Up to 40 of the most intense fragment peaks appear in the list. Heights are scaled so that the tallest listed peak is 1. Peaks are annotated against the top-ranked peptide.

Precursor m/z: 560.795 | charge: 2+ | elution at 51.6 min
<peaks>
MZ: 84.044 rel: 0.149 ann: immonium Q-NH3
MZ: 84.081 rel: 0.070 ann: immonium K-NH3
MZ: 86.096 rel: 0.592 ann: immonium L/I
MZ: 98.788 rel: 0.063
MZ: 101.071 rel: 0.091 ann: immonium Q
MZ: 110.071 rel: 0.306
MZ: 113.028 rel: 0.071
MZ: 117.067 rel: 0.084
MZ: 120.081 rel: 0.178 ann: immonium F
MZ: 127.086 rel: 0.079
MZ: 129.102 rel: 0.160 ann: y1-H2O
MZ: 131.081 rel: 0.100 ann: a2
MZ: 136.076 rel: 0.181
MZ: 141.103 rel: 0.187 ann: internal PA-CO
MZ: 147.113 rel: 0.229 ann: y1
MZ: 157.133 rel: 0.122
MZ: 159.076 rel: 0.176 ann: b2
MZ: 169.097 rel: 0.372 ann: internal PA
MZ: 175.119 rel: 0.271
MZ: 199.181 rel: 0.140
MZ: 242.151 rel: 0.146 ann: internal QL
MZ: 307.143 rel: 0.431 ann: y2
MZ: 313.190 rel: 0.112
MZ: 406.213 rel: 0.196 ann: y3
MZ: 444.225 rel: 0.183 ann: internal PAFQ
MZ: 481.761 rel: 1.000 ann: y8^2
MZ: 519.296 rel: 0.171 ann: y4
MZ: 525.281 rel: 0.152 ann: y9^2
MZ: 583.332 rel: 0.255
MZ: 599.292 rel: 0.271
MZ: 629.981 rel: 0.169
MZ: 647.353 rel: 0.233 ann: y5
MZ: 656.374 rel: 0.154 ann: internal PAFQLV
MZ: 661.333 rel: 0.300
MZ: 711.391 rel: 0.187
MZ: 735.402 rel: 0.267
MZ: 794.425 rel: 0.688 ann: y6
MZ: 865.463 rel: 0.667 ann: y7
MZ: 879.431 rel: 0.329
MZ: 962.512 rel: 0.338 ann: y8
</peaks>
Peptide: ASPAFQLVC[Carbamidomethyl]K - 0.99
Modifications: carbamidomethylation on C9; Formula: C50H81N13O14S; Calculated mass: 1119.5747 Da; Intensity explained: 68%; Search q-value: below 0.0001; Protein match: Macro domain-containing protein (TGME49_240250, A0A125YII6); Residues: 107-116; Organism: Toxoplasma gondii; Observed mass: 1119.575 Da

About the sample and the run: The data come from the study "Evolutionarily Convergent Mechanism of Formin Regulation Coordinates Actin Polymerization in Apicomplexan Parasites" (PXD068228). The sample comes from Toxoplasma gondii ME49. The sample: strain: ME49; extract: in-gel tryptic digest. Cleavage enzyme: trypsin. Which instrument? Orbitrap Eclipse.